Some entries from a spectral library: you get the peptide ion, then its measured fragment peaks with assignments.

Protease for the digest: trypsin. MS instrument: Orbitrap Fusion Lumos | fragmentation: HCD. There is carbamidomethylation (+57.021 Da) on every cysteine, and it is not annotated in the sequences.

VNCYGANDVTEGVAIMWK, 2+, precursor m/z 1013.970
110.072 12
120.081 46
129.102 57 y1-H2O
130.087 19 y1-NH3
133.043 50 Imm-C(cam)
136.076 72 Imm-Y
143.118 13
147.113 45 y1
159.092 28 Imm-W
169.097 12
169.134 28
173.454 27
175.119 33
183.150 14
185.165 12
186.124 13 a2
197.129 31
201.124 22 int. VT
214.119 53 b2
215.140 14
226.119 23
228.135 20 int. GVA
229.119 22
231.146 19
243.134 13
244.094 16
249.160 20
275.081 34 int. NC
283.141 47
290.133 13 int. MW-CO
292.130 16 int. YGA
296.107 42 int. CY-CO
318.128 12 int. MW
324.102 18 int. CY
333.193 65 y2
344.199 16
346.155 16 a3
357.123 14 b3-NH3
374.150 100 b3
381.124 36 int. CYG
401.183 12
446.205 14
463.257 23
464.234 90 y3
577.318 43 y4
639.349 14
648.355 55 y5
804.444 49 y7
830.430 28
931.457 24
933.486 33 y8
1034.536 93 y9
1100.608 40
1133.605 26 y10
1248.625 22 y11
1303.631 18
1304.637 22
1362.673 29 y12
1363.675 31 y12 13C
1369.710 16
1370.714 17
1433.705 16 y13
1490.733 46 y14
1653.800 12 y15
Confidence: 0.99

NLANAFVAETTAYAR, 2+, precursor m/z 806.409
101.071 22
110.072 12
120.081 37 Imm-F
129.103 40
130.087 9
136.076 30 Imm-Y
141.103 22
143.118 12
147.113 21
169.098 21
173.448 15
175.119 14 y1
183.113 10
183.150 14
199.181 32
200.140 34 a2
201.124 13
215.140 12
221.129 68
226.119 30
226.156 15
227.176 17
228.135 38 b2
233.166 15
244.166 100
249.124 11
258.109 9
261.160 12
299.173 16 b3
327.167 14
355.162 41
415.226 10
429.222 11
454.231 21
454.304 45
567.388 19
631.270 11
645.093 35
645.344 16
668.394 11
668.441 9
723.422 10
730.339 10
751.400 13
781.521 15
786.401 15
811.395 12 y7
840.412 12
857.437 72
864.482 14
882.432 38 y8
882.568 46
939.482 14
956.505 42
981.501 25 y9
981.636 22
1044.523 21
1084.564 33
1128.567 23 y10
1145.573 10
1167.700 22
1199.602 12 y11
1313.651 11 y12
1335.789 46
Confidence: 0.99